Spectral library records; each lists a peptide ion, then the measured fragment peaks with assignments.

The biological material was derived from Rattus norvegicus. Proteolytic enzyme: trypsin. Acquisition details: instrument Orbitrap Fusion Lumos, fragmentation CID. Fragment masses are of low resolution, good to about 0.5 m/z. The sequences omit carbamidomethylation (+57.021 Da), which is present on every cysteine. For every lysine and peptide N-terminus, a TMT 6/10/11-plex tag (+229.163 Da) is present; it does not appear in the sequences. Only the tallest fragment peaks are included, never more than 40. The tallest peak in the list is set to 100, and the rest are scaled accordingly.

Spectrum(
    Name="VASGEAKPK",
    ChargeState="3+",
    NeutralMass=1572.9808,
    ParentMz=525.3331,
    peakList=[
    (709.1,100),
    (708.3,74),
    (451.4,39,"y4++"),
    (623.5,36,"y8++"),
    (551.4,31,"b7++"),
    (473.3,28,"y2"),
    (673.4,21,"b5"),
    (672.8,20),
    (892.5,15),
    (891.5,15),
    (230.2,15),
    (710.5,13),
    (516.7,11),
    (699.8,10),
    (588.0,9,"y7++"),
    (519.4,9,"precursor-H2O+++"),
    (504.3,6),
    (674.4,6,"b5 isotope"),
    (400.3,5,"b2"),
    (537.4,5),
    (329.2,5,"b1"),
    (351.7,5),
    (820.4,5),
    (544.4,5),
    (515.9,4,"y5++"),
    (893.5,4),
    (706.4,4),
    (474.2,4,"y2 isotope"),
    (415.9,4),
    (895.4,4),
    (700.6,4),
    (376.2,4,"y1"),
    (301.3,4),
    (546.2,4),
    (744.4,4,"b6"),
    (493.4,4),
    (608.9,4),
    (472.5,3),
    (433.2,3),
    (943.6,3)
]
)
Posterior probability: 99%

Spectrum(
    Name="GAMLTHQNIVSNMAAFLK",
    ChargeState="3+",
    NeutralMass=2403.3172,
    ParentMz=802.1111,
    peakList=[
    (885.7,100),
    (959.1,81),
    (1015.8,72),
    (849.7,70,"b14++"),
    (648.1,62,"b10++"),
    (786.7,61),
    (814.3,56,"b13++"),
    (793.9,55),
    (739.7,54),
    (781.6,51),
    (599.0,51),
    (779.5,47),
    (778.5,46,"y5"),
    (780.6,44),
    (749.0,43),
    (775.6,43),
    (707.5,43,"y4"),
    (770.7,43),
    (376.3,41,"y1"),
    (767.7,40),
    (790.5,38),
    (636.4,36,"y3"),
    (542.1,36),
    (791.5,35),
    (758.0,35),
    (789.2,34),
    (489.3,34,"y2 or b3"),
    (784.6,34),
    (944.8,33),
    (782.6,32),
    (850.5,32),
    (750.1,31),
    (793.2,30),
    (931.4,29),
    (584.6,28),
    (598.3,28,"b9++"),
    (889.8,26),
    (708.5,26),
    (876.9,26),
    (841.2,25)
]
)
Posterior probability: 99%

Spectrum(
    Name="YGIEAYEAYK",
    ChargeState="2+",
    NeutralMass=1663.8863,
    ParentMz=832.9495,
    peakList=[
    (1507.8,100),
    (817.4,68),
    (1508.8,65),
    (1210.6,62),
    (692.3,62,"b4"),
    (1103.6,62),
    (610.3,61,"y3"),
    (812.1,55),
    (974.5,54),
    (824.4,48),
    (1056.6,47),
    (1273.7,47),
    (1102.6,43,"y7"),
    (801.6,42),
    (450.2,41,"b2"),
    (1209.6,40),
    (973.5,39,"y6"),
    (376.3,37,"y1"),
    (1055.5,37,"b7"),
    (719.3,36),
    (611.3,35),
    (812.9,35),
    (763.4,35,"b5"),
    (456.3,34),
    (693.3,32,"b4 isotope"),
    (739.4,31,"y4"),
    (754.7,30),
    (539.4,30,"y2"),
    (1509.7,29),
    (926.6,28,"b6"),
    (903.4,28),
    (563.2,28,"b3"),
    (902.5,27,"y5"),
    (815.2,27),
    (535.3,27,"a3"),
    (747.4,27),
    (1290.6,26),
    (1127.6,26),
    (769.5,26),
    (919.5,25)
]
)
Posterior probability: 99%

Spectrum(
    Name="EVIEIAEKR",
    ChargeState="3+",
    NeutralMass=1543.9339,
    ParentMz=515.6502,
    peakList=[
    (694.2,100),
    (423.3,98,"y5++"),
    (500.2,58),
    (266.7,57,"y2++"),
    (700.4,53,"b4"),
    (509.6,40,"precursor-H2O+++"),
    (695.0,31),
    (442.4,30),
    (685.7,27),
    (696.0,23),
    (588.4,18),
    (666.3,18),
    (230.1,18),
    (451.5,17),
    (1013.6,17,"b7"),
    (494.5,17),
    (665.5,16),
    (503.7,16),
    (564.7,15),
    (872.5,15),
    (376.3,15),
    (471.9,14),
    (608.1,13),
    (686.5,13),
    (707.1,12),
    (439.5,12),
    (594.0,12,"y8++"),
    (506.9,12),
    (333.9,11),
    (571.3,10,"b3"),
    (701.4,10,"b4 isotope"),
    (443.3,10),
    (699.3,10),
    (871.4,10),
    (458.2,9,"b2"),
    (457.3,9),
    (658.2,9),
    (498.4,9,"b7-H2O++"),
    (529.3,9),
    (599.2,9)
]
)
Posterior probability: 98%

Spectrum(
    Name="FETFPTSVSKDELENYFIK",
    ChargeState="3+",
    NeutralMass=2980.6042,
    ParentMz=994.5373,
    peakList=[
    (1413.0,100),
    (1114.7,92,"y15++"),
    (849.6,62,"b11++"),
    (913.8,56),
    (1247.2,50,"b17++"),
    (1412.2,49),
    (1034.9,45,"b14++"),
    (807.5,41),
    (1303.1,39,"y18++"),
    (1173.6,37,"b16++"),
    (979.8,36),
    (982.2,35),
    (1376.8,35),
    (1303.9,34),
    (1177.0,32),
    (1284.6,31,"y8"),
    (1092.4,31,"b15++"),
    (930.6,31),
    (1414.2,30),
    (1091.4,30),
    (802.5,29),
    (1403.6,27),
    (1167.3,27),
    (800.5,26),
    (979.2,26),
    (1155.9,25,"y7"),
    (970.6,25,"b13++"),
    (1238.5,24),
    (972.8,24),
    (1120.4,24,"b8-H2O"),
    (376.3,24,"y1"),
    (1090.4,23),
    (922.5,22,"y11++"),
    (983.9,22),
    (972.1,21,"y12++"),
    (963.8,21),
    (1188.0,20,"y16++"),
    (980.7,20),
    (975.0,19),
    (799.5,19,"y4")
]
)
Posterior probability: 99%

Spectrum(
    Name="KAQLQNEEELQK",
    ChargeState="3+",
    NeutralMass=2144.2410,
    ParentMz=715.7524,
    peakList=[
    (765.2,100,"b9++"),
    (710.1,81,"precursor-H2O+++"),
    (700.6,65,"b8++"),
    (994.4,65),
    (571.7,42,"b6++"),
    (995.1,41),
    (635.8,37,"b7++"),
    (514.4,35,"b5++"),
    (504.3,34,"y2"),
    (617.4,32,"y3"),
    (821.4,28,"b10++"),
    (636.5,26),
    (822.0,24),
    (875.5,23,"y5"),
    (376.3,22,"y1"),
    (886.0,20),
    (746.4,19,"y4"),
    (885.4,19,"b11++"),
    (704.3,19),
    (985.8,18),
    (393.9,16,"b3++"),
    (662.4,15),
    (986.6,14),
    (450.4,12,"b4++"),
    (1118.6,11,"y7"),
    (876.6,11,"y5 isotope"),
    (1004.5,10,"y6"),
    (618.4,10,"y3 isotope"),
    (996.2,10),
    (622.0,9),
    (747.4,9,"y4 isotope"),
    (958.8,8),
    (487.3,8,"y2-NH3"),
    (786.5,8,"b3"),
    (500.6,8),
    (686.2,7),
    (756.2,7),
    (1027.7,7,"b5"),
    (756.9,7),
    (899.6,7,"b4")
]
)
Posterior probability: 99%